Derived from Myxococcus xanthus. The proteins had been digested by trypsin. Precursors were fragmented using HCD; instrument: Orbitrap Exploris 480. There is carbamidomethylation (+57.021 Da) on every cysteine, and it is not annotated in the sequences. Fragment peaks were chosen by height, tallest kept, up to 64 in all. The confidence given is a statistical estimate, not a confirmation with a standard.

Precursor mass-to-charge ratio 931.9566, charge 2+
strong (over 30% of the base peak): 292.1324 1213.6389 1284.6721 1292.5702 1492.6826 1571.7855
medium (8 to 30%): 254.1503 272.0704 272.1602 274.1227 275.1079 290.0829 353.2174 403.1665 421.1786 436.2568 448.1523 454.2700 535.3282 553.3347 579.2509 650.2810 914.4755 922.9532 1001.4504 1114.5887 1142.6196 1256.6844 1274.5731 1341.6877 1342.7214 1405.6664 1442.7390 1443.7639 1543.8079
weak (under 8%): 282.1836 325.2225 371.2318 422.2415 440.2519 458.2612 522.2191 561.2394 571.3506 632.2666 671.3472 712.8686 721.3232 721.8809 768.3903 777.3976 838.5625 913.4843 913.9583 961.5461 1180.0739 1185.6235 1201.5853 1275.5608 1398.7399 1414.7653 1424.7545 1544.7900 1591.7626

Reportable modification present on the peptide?
No, nothing to report.

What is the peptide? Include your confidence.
{"VATVSLPRSCAAAGTECL": 0.99}

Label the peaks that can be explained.
254.1503 is b3-H2O, 272.0704 is EC-H2O internal, 272.1602 is b3, 274.1227 is y2-H2O, 290.0829 is EC internal, 292.1324 is y2, 353.2174 is b4-H2O, 371.2318 is b4, 403.1665 is y3-H2O, 421.1786 is y3, 440.2519 is b5-H2O, 448.1523 is GTEC internal, 458.2612 is b5, 522.2191 is y4, 553.3347 is b6-H2O, 561.2394 is y5-H2O, 571.3506 is b6, 579.2509 is y5, 632.2666 is y6-H2O, 650.2810 is y6, 671.3472 is b14++, 712.8686 is b15-H2O++, 721.3232 is y7, 721.8809 is b15++, 777.3976 is b16-H2O++, 922.9532 is p-H2O++, 1142.6196 is b11, 1213.6389 is b12, 1256.6844 is a13, 1274.5731 is y12-H2O, 1275.5608 is y12-NH3, 1284.6721 is b13, 1292.5702 is y12, 1341.6877 is b14, 1405.6664 is y13, 1424.7545 is b15-H2O, 1442.7390 is b15, 1492.6826 is y14, 1571.7855 is b16, 1591.7626 is y15